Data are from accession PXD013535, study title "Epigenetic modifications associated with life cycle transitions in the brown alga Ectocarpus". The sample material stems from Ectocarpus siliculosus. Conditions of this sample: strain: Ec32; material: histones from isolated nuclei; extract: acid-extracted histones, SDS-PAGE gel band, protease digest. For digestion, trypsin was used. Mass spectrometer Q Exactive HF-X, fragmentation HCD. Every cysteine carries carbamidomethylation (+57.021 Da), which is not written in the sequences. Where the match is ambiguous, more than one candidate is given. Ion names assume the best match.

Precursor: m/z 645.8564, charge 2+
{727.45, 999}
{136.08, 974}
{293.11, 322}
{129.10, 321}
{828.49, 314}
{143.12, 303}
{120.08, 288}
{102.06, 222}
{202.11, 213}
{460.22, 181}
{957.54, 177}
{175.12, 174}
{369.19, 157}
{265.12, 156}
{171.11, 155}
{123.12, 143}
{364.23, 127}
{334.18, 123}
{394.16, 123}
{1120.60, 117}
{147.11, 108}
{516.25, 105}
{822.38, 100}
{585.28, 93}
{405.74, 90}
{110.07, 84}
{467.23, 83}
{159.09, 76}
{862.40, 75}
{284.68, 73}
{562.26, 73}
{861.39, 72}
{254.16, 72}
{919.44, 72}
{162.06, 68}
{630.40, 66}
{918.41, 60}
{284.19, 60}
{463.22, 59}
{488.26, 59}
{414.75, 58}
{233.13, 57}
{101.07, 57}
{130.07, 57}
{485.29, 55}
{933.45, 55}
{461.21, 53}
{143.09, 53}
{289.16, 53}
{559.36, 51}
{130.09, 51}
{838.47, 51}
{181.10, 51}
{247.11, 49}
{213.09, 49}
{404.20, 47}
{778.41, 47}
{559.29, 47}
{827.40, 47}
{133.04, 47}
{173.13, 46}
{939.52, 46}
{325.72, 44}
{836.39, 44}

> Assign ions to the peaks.
175.12: y1 +R | 559.36: y5 | 630.40: y6 +A | 727.45: y7 +P | 364.23: y7²⁺ | 828.49: y8 +T | 414.75: y8²⁺ | 957.54: y9 +E | 1120.60: y10 +Y | 171.11: b2 +GI | 334.18: b3 +Y | 463.22: b4 +E | 405.74: y8-H2O²⁺ | 939.52: y9-H2O | 143.12: a2 | 265.12: internal YE-CO | 293.11: internal YE | 394.16: internal YET | 102.06: immonium E | 136.08: immonium Y

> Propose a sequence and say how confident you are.
#1 GIYETPAGTLLR, 0.99

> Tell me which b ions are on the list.
b2, b3 and b4.